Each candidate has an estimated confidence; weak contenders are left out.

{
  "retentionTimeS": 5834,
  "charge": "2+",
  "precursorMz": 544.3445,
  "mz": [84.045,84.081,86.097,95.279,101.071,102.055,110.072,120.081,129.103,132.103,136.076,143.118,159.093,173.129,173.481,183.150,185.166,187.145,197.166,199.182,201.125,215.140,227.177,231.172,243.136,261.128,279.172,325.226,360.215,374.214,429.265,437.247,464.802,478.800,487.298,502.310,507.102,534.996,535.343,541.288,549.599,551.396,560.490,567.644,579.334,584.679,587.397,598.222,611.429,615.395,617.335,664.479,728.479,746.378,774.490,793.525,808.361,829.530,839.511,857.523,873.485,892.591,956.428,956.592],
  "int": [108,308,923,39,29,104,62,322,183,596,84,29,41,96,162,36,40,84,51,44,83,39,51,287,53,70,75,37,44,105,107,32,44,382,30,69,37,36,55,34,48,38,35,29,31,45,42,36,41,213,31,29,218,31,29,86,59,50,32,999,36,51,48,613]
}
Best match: M[+15.9949]LIKLLEVL
Certainty: fair, 80%
Runners-up: KLM[+15.9949]LLLEVI, speculative, 10%
Another sequence also explains some of the peaks.
Measured neutral mass: 1086.674 Da
Annotated peaks (top candidate):
132.103	y1 +L
231.172	y2 +V
360.215	y3 +E
261.128	b2 +M[+15.9949]L
374.214	b3 +I
502.310	b4 +K
615.395	b5 +L
728.479	b6 +L
857.523	b7 +E
429.265	b7^2+
956.592	b8 +V
478.800	b8^2+
551.396	b5-CH4SO
664.479	b6-CH4SO
793.525	b7-CH4SO
839.511	b7-H2O
892.591	b8-CH4SO
587.397	a5
829.530	a7
535.343	precursor-H2O^2+
199.182	LI-CO internal
215.140	LE-CO internal
227.177	LI internal
243.136	LE internal
84.045	immonium E-H2O
84.081	immonium K-NH3
86.097	immonium L/I
102.055	immonium E

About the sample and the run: organism=Homo sapiens. Conditions of this sample: run type: fraction series; strain: SK-N-MC expressing HLA-A*02:01; material: cells; health: Ewing sarcoma; treatment: interferon gamma; dose: 100 IU/mL; time: 24 h; extract: HLA class I peptides (bb7.2 immunoprecipitation); fraction: 6. Digestion enzyme: none used. Setup: Orbitrap Fusion, HCD.